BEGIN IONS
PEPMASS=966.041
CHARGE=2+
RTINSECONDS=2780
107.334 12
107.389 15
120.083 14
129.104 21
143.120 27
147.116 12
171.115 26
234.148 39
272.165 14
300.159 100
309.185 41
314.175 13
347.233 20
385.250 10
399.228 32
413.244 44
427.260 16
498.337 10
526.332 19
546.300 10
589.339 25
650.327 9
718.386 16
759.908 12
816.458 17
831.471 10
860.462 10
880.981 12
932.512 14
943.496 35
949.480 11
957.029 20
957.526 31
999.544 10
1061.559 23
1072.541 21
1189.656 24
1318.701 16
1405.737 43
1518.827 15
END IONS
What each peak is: y1+ +K at 147.116, y2+ +S at 234.148, y3+ +L at 347.233, y5+ +NQ at 589.339, y6+ +E at 718.386, y7+ +L at 831.471, y8+ +T at 932.512, y9+ +E at 1061.559, y10+ +K at 1189.656, y11+ +E at 1318.701, y12+ +S at 1405.737, y13+ +L at 1518.827, y13++ at 759.908, y14++ +L at 816.458, y15++ +E at 880.981, b2+ +VA at 171.115, b3+ +E at 300.159, b4+ +L at 413.244, b5+ +L at 526.332, b9+ at 999.544, y1-H2O+ at 129.104, a2+ at 143.120, a3+ at 272.165, a4+ at 385.250, a5+ at 498.337, precursor-H2O++ at 957.029, precursor-NH3++ at 957.526, internal AEL at 314.175, internal AELL at 427.260
Best hit: VAELLSEKETLENQLSK 90%
Chemical formula: C83H143N21O31; Calculated mass: 1930.0259 Da; Share of listed intensity explained: 76%; Protein's organism: Carnobacterium divergens; Observed mass: 1930.067 Da; Order not shown by the fragments: V1-A2, N13-Q14

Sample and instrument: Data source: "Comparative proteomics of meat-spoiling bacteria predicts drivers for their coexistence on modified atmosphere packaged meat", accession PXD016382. Experimental condition: material: bacterial cells; medium: meat simulation medium; time: exponential growth phase. Proteolysis was carried out with trypsin. These are HCD spectra acquired on Q Exactive HF-X.